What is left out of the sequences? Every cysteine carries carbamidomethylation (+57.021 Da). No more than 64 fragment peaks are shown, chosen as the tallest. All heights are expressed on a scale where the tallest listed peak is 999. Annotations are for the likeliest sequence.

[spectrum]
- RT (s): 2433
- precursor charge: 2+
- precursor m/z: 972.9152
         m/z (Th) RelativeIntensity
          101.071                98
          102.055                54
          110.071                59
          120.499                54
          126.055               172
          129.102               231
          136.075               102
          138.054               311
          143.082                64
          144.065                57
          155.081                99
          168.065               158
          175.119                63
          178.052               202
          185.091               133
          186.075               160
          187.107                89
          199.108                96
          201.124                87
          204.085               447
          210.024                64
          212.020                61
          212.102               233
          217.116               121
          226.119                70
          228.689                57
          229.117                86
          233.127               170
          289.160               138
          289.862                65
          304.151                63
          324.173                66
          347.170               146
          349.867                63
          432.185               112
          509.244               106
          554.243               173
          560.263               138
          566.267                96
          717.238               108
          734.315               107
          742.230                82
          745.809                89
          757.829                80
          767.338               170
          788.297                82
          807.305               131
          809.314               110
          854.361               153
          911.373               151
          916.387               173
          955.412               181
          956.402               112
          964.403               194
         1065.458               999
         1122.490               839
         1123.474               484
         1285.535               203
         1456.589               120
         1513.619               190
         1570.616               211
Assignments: y1 = 175.12 | y3 = 289.16 | y5 = 509.24 | y6 = 566.27 | y9 = 767.34 | y10 = 854.36 | y13 = 1065.46 | y14 = 1122.49 | y15 = 1285.54 | y17 = 1456.59 | y18 = 1513.62 | b3 = 212.10 | b5 = 432.19 | precursor-NH3(2+) = 964.40 | imm(Y) = 136.08
Assignment: GGPYGGGNYGPGGSGGSGGYGGR
How sure: 99%
Molecular formula: C81H113N27O30 | Calculated mass: 1943.8147 Da | Precursor error: +0.6 ppm | Bond coverage: 12 of 22 | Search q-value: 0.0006 | Source protein: Heterogeneous nuclear ribonucleoproteins A2/B1 (Hnrnpa2b1, O88569) | Position in protein: 328-350 | Species: Mus musculus | Observed mass: 1943.816 Da | Residues whose order the peaks leave open: G1-P3, Y4-G5, G7-N8, P11-G13, G15-S17, G19-Y20

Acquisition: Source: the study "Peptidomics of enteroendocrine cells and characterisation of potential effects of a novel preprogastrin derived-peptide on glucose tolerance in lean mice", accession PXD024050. Material from Mus musculus was analysed. The workflow contained no protease digestion step. Analysis was carried out on Q Exactive.